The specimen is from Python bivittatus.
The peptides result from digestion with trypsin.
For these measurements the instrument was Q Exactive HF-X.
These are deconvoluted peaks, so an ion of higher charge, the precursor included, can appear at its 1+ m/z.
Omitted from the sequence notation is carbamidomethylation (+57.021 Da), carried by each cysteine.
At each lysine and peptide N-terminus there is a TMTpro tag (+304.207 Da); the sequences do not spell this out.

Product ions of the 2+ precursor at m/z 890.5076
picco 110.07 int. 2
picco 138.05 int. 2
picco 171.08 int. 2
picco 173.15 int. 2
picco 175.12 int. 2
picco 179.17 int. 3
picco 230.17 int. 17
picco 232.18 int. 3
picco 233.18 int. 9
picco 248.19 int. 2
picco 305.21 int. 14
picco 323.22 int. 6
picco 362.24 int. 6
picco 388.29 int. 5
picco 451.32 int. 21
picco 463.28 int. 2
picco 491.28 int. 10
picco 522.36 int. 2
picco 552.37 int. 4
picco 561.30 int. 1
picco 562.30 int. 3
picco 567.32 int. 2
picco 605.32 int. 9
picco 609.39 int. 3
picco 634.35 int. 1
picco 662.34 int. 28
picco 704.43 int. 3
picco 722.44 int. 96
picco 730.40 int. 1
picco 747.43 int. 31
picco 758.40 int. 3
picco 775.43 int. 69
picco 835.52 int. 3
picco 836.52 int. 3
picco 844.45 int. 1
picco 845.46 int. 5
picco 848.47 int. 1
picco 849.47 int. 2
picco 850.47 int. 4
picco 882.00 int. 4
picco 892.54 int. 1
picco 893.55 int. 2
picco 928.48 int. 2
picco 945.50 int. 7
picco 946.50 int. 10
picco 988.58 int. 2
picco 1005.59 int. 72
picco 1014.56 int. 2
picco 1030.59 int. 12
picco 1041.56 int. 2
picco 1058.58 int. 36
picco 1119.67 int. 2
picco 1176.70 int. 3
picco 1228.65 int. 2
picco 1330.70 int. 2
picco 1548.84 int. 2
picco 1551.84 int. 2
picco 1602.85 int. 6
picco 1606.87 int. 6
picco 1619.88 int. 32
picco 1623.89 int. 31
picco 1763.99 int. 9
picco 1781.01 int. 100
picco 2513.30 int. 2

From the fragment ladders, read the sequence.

The precursor appears at m/z 890.5076 with charge 2+; its neutral mass is 1779.001 Da.

Reading the y ions from the C-terminus, with water plus a proton (19.018) as the start:
y1 451.32: +432.30 = K(+304.21)
y2 552.37: +101.05 = T
y3 609.39: +57.02 = G
y4 722.44: +113.05 = P(+15.99)
y5 835.52: +113.08 = L/I
y6 892.54: +57.02 = G
y7 1005.59: +113.05 = P(+15.99)
Gap between the last y ion and the whole peptide (MH+): 774.42 = a gap that this step does not resolve

b series, reading in from the N-terminus, initial value a proton (1.007):
b1 362.24: +361.23 = G with the terminal +304.21
b2 491.28: +129.04 = E
b3 605.32: +114.04 = N
b4 662.34: +57.02 = G
b5 775.43: +113.09 = L/I
b(n) 945.50: +170.07 = a gap that this step does not resolve
b(n) 1058.58: +113.08 = L/I
b(n) 1228.65: +170.07 = a gap that this step does not resolve
(MH+ - H2O) less the final b ion: 533.35 = a gap that may be K(+304.21) + T (this step gives no order)

It matches GENGLP(+15.99)GLP(+15.99)GTK, which is 1779.002 Da by calculation. The steps do not tell L from I, so the letters chosen there are not shown by the ladders.

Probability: 90%
Fragment assignments: 451.32 (y_1) | 552.37 (y_2) | 609.39 (y_3) | 722.44 (y_4) | 835.52 (y_5) | 892.54 (y_6) | 1005.59 (y_7) | 362.24 (b_1) | 491.28 (b_2) | 605.32 (b_3) | 662.34 (b_4) | 775.43 (b_5) | 945.50 (b_7) | 1058.58 (b_8) | 1228.65 (b_10) | 704.43 (y_4-H2O) | 758.40 (b_5-NH3) | 928.48 (b_7-NH3) | 1041.56 (b_8-NH3) | 463.28 (a_2) | 634.35 (a_4) | 747.43 (a_5) | 1030.59 (a_8) | 171.08 (int(P(+15.99)G)) | 305.21 (intact tag)